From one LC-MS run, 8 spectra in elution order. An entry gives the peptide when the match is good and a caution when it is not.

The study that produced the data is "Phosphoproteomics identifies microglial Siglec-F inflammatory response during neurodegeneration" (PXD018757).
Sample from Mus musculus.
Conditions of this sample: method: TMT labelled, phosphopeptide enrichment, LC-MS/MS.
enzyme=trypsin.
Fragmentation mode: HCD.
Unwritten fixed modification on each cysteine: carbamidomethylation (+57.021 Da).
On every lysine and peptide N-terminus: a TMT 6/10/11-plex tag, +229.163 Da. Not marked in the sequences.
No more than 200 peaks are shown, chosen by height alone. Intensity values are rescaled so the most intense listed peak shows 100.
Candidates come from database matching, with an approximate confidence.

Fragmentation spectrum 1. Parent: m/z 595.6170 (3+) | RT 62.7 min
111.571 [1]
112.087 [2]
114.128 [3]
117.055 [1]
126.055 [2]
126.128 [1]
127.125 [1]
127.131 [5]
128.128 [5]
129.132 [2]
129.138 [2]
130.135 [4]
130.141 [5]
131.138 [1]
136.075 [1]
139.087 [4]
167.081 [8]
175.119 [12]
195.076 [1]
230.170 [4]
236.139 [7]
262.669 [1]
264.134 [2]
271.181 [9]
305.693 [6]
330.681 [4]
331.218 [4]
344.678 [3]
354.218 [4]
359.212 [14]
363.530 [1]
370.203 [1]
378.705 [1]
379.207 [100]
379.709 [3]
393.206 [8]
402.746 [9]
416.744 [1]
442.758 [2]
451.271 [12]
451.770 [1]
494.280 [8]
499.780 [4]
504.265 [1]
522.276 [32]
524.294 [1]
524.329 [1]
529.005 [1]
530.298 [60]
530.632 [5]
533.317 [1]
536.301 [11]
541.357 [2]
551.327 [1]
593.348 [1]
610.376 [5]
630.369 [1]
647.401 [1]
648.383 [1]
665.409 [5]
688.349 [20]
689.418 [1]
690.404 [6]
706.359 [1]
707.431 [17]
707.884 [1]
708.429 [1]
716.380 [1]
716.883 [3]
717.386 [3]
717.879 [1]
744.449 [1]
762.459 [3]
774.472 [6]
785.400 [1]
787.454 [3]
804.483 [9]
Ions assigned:
175.119 y1+
331.218 y2+
541.357 y4+
271.181 y4++
359.212 b1+
522.276 b2+
524.329 y4-NH3+
262.669 y4-NH3++
610.376 y5-H3PO4+
305.693 y5-H3PO4++
707.431 y6-H3PO4+
354.218 y6-H3PO4++
804.483 y7-H3PO4+
402.746 y7-H3PO4++
451.271 y8-H3PO4++
504.265 b2-H2O+
688.349 b4-H3PO4+
785.400 b5-H3PO4+
494.280 a2+
112.087 imm R-NH3
136.075 imm Y
230.170 tag ion
126.128 tag reporter
127.125 tag reporter
127.131 tag reporter
128.128 tag reporter
129.132 tag reporter
129.138 tag reporter
130.135 tag reporter
130.141 tag reporter
131.138 tag reporter
451.770 y8-H3PO4++ isotope
708.429 y6-H3PO4+ isotope
Peptide: EYPS(ph)PPPS(ph)PLRR
Confidence: very high, 99%
Competing matches: none

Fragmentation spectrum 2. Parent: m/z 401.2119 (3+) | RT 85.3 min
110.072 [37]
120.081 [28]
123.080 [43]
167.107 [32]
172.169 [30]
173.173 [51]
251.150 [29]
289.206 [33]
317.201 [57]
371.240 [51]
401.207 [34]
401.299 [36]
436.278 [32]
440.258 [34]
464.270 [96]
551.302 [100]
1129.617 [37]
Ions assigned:
371.240 y3+
317.201 b1+
464.270 b2+
551.302 b3+
440.258 y4-H3PO4+
289.206 a1+
436.278 a2+
120.081 imm F
Peptide: SFSIS(ph)PVR
Confidence: very high, 99%
Competing matches: none

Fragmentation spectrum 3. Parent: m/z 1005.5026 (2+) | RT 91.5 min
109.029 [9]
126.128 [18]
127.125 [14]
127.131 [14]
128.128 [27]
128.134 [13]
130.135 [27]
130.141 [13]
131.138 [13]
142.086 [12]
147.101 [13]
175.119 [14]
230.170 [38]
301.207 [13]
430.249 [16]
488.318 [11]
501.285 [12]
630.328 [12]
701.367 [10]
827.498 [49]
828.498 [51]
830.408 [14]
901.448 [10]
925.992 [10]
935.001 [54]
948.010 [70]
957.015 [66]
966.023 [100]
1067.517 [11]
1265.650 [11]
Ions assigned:
175.119 y1+
488.318 y4+
827.498 y7+
301.207 b1+
430.249 b2+
501.285 b3+
630.328 b4+
701.367 b5+
830.408 b6+
901.448 b7+
230.170 tag ion
126.128 tag reporter
127.125 tag reporter
127.131 tag reporter
128.128 tag reporter
128.134 tag reporter
130.135 tag reporter
130.141 tag reporter
131.138 tag reporter
828.498 y7+ isotope
Peptide: AEAEAEATT(ph)PIELISR
Confidence: high, 85%
Competing matches: AEAEAEAT(ph)TPIELISR, very low, 15%

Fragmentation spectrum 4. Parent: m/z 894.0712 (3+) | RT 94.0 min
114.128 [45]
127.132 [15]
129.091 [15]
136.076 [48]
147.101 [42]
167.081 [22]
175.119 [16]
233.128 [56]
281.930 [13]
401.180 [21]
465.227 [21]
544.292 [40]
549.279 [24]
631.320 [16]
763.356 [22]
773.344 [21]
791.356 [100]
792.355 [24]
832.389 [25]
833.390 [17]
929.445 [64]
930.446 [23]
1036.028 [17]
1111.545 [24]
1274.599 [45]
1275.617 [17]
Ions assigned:
175.119 y1+
549.279 y4+
832.389 y7+
929.445 y8+
465.227 y8++
544.292 b3+
631.320 b4+
791.356 b5+
1111.545 y10-H3PO4+
773.344 b5-H2O+
763.356 a5+
136.076 imm Y
127.132 tag reporter
792.355 b5+ isotope
833.390 y7+ isotope
930.446 y8+ isotope
Peptide: QADSCPYGTVYLS(ph)PPADTSWR
Confidence: high, 90%
Competing matches: none

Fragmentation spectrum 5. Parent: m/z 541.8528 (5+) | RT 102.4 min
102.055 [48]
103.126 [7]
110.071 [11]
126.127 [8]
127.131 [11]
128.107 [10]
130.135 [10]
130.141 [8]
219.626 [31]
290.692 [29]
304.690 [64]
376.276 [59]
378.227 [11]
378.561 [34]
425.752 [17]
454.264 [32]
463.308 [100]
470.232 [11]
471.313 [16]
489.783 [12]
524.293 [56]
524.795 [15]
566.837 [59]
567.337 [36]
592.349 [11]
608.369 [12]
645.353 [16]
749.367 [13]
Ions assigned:
376.276 y1+
463.308 y2+
592.349 y3+
471.313 b2+
608.369 b3+
304.690 b3++
425.752 b5++
454.264 b6++
489.783 b7++
524.293 b8-H3PO4++
645.353 b10-H3PO4++
102.055 imm E
110.071 imm H
126.127 tag reporter
127.131 tag reporter
130.135 tag reporter
130.141 tag reporter
524.795 b8-H3PO4++ isotope
Peptide: QLHIEGAS(ph)LELS(ph)DDDTESK
Confidence: low, 60%
Competing matches: QLHIEGAS(ph)LELSDDDT(ph)ESK, very low, 35%

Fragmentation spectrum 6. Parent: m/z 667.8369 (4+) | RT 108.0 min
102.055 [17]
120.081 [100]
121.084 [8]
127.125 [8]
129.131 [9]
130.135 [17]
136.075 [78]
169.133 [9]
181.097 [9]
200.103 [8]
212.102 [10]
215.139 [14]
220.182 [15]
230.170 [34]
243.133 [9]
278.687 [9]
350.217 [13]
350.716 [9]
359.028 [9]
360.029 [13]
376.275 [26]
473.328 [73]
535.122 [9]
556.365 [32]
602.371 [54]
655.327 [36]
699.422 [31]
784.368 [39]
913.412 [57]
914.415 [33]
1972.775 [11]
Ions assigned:
376.275 y1+
602.371 y3+
699.422 y4+
350.217 y4++
655.327 b3+
784.368 b4+
913.412 b5+
200.103 int AQ
215.139 int TI
102.055 imm E
120.081 imm F
136.075 imm Y
230.170 tag ion
127.125 tag reporter
129.131 tag reporter
130.135 tag reporter
121.084 imm F isotope
350.716 y4++ isotope
914.415 b5+ isotope
Peptide: YFDEEFTAQTITIT(ph)PPEK
Confidence: low, 45%
Competing matches: YFDEEFT(ph)AQTITITPPEK, very low, 15%; YFDEEFTAQTIT(ph)ITPPEK, very low, 15%; YFDEEFTAQT(ph)ITITPPEK, very low, 10%

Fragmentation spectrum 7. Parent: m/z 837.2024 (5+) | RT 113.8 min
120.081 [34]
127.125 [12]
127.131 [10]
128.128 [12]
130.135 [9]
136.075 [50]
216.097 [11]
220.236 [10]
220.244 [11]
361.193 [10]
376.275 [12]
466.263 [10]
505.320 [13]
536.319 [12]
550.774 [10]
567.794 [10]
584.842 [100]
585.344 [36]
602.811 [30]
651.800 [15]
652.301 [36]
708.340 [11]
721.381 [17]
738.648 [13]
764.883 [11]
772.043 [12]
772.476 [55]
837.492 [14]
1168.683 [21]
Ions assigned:
376.275 y1+
505.320 y2+
772.476 y5+
536.319 y8++
1168.683 y9+
584.842 y9++
550.774 b8++
651.800 b10++
708.340 b11++
764.883 b12++
721.381 b5-H3PO4+
361.193 b5-H3PO4++
466.263 b7-H3PO4++
602.811 b10-H3PO4++
216.097 int TN
136.075 imm Y
127.125 tag reporter
127.131 tag reporter
128.128 tag reporter
130.135 tag reporter
585.344 y9++ isotope
Peptide: GHDLS(ph)PLASDILTNTSGSMDEGDDYLPPTTPAVEK
Confidence: high, 90%
Competing matches: none

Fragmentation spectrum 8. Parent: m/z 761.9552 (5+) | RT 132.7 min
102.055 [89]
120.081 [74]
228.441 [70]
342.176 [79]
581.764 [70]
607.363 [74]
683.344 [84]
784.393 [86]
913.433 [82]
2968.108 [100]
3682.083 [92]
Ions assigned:
683.344 y6+
342.176 y6++
784.393 y7+
913.433 y8+
607.363 b3+
102.055 imm E
120.081 imm F
Peptide: LTYS(ph)QETCENLQEMLGELFTPVETPEAPNR
Confidence: very low, 35%
Competing matches: LTYSQET(ph)CENLQEMLGELFTPVETPEAPNR, very low, 10%; LTYSQETCENLQEMLGELFT(ph)PVETPEAPNR, very low, 10%; LTY(ph)SQETCENLQEMLGELFTPVETPEAPNR, very low, 5%